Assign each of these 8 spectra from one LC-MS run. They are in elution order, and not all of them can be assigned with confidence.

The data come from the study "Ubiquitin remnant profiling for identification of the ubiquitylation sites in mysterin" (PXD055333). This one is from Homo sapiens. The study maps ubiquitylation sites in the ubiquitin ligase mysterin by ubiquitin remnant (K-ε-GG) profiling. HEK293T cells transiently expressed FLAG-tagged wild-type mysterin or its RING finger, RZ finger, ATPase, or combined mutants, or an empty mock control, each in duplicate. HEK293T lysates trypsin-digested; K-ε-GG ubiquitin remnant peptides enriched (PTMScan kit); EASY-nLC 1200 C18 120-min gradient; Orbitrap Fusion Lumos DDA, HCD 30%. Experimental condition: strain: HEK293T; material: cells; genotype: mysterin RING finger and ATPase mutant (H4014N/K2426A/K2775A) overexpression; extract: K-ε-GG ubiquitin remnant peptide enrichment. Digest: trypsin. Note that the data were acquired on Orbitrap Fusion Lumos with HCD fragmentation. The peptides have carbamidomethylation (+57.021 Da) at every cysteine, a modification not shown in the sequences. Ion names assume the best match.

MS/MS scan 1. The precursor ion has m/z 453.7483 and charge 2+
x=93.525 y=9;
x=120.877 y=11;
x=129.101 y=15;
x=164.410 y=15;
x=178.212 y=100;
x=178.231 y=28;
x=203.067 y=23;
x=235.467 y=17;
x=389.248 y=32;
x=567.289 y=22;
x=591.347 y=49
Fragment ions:
389.25,y2+
591.35,y4+
203.07,b2+
129.10,y1-H2O+
Peptide call: SDLTTK[+114.0429]K (prob. 0.95) or SDLTTKK[+114.0429] (prob. 0.05)
Positional isomers that this scan does not fully resolve.
Bond coverage: 3 of 6
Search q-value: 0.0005
Precursor neutral mass: 905.482 Da

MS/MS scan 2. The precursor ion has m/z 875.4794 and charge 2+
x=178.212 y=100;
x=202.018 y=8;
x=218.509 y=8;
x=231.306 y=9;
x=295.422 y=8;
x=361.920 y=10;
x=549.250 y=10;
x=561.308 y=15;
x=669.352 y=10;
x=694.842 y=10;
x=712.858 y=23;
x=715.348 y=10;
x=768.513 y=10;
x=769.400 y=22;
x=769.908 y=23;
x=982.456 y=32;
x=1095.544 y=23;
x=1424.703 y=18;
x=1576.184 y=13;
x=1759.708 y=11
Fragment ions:
561.31,y5+
982.46,y8+
1095.54,y9+
669.35,y10++
1424.70,y11+
712.86,y11++
769.40,y12++
769.91,y12++ isotope
Peptide call: LVLSK[+114.0429]LYEEGSNKR (prob. 0.90)
Bond coverage: 6 of 13
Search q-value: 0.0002
Precursor neutral mass: 1748.944 Da

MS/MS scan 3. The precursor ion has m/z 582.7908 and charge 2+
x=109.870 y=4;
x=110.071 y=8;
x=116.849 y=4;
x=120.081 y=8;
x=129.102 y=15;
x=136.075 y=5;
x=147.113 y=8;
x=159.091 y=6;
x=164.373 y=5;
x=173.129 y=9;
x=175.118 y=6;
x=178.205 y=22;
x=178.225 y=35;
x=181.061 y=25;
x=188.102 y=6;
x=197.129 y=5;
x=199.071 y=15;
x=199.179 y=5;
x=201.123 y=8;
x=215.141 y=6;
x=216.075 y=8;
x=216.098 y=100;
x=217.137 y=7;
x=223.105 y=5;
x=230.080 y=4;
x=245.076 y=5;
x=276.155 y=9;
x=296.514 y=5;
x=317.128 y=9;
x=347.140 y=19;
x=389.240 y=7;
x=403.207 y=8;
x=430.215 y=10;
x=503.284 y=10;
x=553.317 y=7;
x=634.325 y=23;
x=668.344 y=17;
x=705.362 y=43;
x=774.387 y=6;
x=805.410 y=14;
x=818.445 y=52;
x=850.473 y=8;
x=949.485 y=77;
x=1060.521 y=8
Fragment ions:
147.11,y1+
276.16,y2+
389.24,y3+
503.28,y4+
634.33,y5+
705.36,y6+
818.45,y7+
949.49,y8+
216.10,b2+
347.14,b3+
129.10,y1-H2O+
1060.52,y9-NH3+
199.07,b2-NH3+
188.10,a2+
317.13,AMN internal
430.22,LAMN internal
Peptide call: SQMLAMNIEK (prob. 0.99)
Bond coverage: 8 of 9
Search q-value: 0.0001
Precursor neutral mass: 1163.567 Da

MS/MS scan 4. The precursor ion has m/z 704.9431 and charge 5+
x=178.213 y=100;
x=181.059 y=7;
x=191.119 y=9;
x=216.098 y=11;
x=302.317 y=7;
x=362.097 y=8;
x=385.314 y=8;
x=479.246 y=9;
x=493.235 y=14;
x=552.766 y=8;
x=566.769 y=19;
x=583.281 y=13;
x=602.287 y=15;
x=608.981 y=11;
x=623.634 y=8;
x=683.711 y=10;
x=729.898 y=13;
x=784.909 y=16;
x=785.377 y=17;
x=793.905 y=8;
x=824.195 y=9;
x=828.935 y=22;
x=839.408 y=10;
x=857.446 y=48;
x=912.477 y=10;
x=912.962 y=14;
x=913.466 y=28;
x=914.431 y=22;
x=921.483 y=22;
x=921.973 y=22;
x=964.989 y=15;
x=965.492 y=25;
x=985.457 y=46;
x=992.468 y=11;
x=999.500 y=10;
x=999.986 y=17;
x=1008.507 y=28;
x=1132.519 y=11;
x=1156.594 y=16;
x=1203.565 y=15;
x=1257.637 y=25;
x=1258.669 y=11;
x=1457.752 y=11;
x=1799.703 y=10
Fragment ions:
1156.59,y8+
1257.64,y9+
1457.75,y11+
828.94,y13++
857.45,y14++
921.48,y15++
964.99,y16++
1008.51,y17++
785.38,b6+
914.43,b7+
985.46,b8+
493.24,b8++
1132.52,b9+
566.77,b9++
1203.57,b10+
602.29,b10++
784.91,y12-NH3++
912.48,y15-H2O++
912.96,y15-NH3++
999.50,y17-H2O++
999.99,y17-NH3++
191.12,b3-NH3++
216.10,SQ internal
913.47,y15-NH3++ isotope
965.49,y16++ isotope
Peptide call: LQREEEEAFASSQSSQGAQSLTFSKFEEK[+114.0429]K (prob. 0.50) or LQREEEEAFASSQSSQGAQSLTFSK[+114.0429]FEEKK (prob. 0.20) or LQREEEEAFASSQSSQGAQSLTFSKFEEKK[+114.0429] (prob. 0.15)
Positional isomers that this scan does not fully resolve.
Precursor neutral mass: 3519.679 Da

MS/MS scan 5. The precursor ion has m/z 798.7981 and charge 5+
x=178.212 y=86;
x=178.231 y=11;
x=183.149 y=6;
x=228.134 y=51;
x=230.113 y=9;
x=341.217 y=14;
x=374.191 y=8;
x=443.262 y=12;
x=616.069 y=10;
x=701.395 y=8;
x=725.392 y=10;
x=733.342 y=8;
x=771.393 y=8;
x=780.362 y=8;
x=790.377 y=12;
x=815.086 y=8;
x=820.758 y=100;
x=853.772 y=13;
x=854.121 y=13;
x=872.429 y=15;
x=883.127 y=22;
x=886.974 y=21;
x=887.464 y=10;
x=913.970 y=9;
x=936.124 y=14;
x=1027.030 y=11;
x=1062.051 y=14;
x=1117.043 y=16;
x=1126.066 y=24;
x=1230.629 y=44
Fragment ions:
443.26,y4+
701.40,y11++
1230.63,y20++
820.76,y20+++
853.77,y21+++
936.12,y23+++
228.13,b2+
341.22,b3+
725.39,b7+
1117.04,y18-NH3++
230.11,TQ internal
Peptide call: LNIPDTATETQCSVPIQCTDKTDK[+114.0429]QEALFKPQAK (prob. 0.40) or LNIPDTATETQCSVPIQCTDKTDKQEALFK[+114.0429]PQAK (prob. 0.10) or LNIPDTATETQCSVPIQCTDK[+114.0429]TDKQEALFKPQAK (prob. 0.10)
Positional isomers that this scan does not fully resolve.
Precursor neutral mass: 3988.954 Da

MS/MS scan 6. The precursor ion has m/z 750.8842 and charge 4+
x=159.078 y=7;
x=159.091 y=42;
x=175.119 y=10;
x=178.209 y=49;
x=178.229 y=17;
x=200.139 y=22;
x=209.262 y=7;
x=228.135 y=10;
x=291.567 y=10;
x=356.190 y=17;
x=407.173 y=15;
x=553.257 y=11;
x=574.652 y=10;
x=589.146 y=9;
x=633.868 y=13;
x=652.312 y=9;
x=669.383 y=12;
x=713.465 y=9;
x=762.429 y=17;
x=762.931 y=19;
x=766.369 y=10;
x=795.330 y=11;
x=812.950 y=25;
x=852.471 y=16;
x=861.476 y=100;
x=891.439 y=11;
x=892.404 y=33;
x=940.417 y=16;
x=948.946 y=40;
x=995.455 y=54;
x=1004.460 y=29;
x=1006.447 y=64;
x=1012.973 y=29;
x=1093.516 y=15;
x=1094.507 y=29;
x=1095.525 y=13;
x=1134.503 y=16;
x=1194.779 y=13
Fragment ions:
175.12,y1+
713.47,y7+
633.87,y12++
669.38,y13++
762.43,y14++
812.95,y15++
861.48,y16++
574.65,y16+++
1093.52,b8+
852.47,y16-H2O++
228.14,GVA internal
159.09,immonium W
762.93,y14++ isotope
Peptide call: YK[+114.0429]SLCPETWPTWAGRPQDGVAVLVR (prob. 0.90)
Bond coverage: 8 of 24
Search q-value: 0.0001
Precursor neutral mass: 2999.508 Da

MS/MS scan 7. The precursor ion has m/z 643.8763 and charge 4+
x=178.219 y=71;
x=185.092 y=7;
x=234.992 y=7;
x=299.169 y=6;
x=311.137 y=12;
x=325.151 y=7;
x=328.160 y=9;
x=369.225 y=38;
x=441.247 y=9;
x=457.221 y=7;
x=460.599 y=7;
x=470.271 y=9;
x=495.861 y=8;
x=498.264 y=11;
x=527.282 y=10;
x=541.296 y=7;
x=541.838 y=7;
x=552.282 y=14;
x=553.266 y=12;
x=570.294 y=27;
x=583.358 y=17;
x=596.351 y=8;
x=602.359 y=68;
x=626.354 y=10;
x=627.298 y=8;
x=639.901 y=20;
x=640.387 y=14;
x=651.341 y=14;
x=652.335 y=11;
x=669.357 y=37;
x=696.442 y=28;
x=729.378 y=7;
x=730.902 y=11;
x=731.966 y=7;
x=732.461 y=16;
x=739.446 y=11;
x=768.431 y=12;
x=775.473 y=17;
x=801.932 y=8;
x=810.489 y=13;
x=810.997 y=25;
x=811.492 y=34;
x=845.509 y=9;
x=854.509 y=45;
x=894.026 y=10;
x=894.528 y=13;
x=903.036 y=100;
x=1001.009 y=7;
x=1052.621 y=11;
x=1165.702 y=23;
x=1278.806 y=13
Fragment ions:
369.23,y3+
498.26,y4+
626.35,y5+
739.45,y6+
810.49,y7+
1052.62,y8+
1165.70,y9+
583.36,y9++
1278.81,y10+
639.90,y10++
696.44,y11++
731.97,y12++
775.47,y13++
811.00,y14++
854.51,y15++
903.04,y16++
602.36,y16+++
328.16,b3+
441.25,b4+
570.29,b5+
669.36,b6+
768.43,b7+
845.51,y15-H2O++
894.03,y16-H2O++
894.53,y16-NH3++
311.14,b3-NH3+
552.28,b5-H2O+
553.27,b5-NH3+
651.34,b6-H2O+
652.34,b6-NH3+
185.09,PS internal
527.28,PSASAL internal
811.49,y14++ isotope
Peptide call: QAQIEVVPSASALIIK[+114.0429]ALKEPPR (prob. 0.99)
Bond coverage: 18 of 22
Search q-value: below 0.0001
Precursor neutral mass: 2571.476 Da

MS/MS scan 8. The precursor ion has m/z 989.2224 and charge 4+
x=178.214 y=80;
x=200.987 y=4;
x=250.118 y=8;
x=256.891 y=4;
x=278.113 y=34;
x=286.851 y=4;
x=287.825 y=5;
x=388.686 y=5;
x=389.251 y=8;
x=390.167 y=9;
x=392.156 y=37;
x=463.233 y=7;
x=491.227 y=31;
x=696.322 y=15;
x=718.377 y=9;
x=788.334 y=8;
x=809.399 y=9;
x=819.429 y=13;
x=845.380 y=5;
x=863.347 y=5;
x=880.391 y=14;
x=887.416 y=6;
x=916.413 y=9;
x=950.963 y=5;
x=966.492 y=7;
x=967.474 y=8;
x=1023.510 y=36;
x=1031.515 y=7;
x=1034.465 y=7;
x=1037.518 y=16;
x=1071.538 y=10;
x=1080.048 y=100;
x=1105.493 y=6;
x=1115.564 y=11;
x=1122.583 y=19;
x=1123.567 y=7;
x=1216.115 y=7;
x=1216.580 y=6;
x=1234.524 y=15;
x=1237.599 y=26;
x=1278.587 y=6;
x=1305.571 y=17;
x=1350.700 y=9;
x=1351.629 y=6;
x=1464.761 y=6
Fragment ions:
389.25,y2+
718.38,y5+
819.43,y6+
966.49,y7+
1023.51,y8+
1122.58,y9+
1237.60,y10+
1350.70,y11+
1031.52,y18++
1080.05,y19++
1115.56,y20++
278.11,b2+
392.16,b3+
491.23,b4+
880.39,b7+
1278.59,b11+
1071.54,y19-NH3++
863.35,b7-NH3+
250.12,a2+
463.23,a4+
390.17,PYE internal
Peptide call: NYNVPYEPDSVVM[+15.9949]AEAPPGVETDLIDVGFTDDVK[+114.0429]K (prob. 0.90)
Bond coverage: 16 of 34
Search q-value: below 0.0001
Precursor neutral mass: 3952.860 Da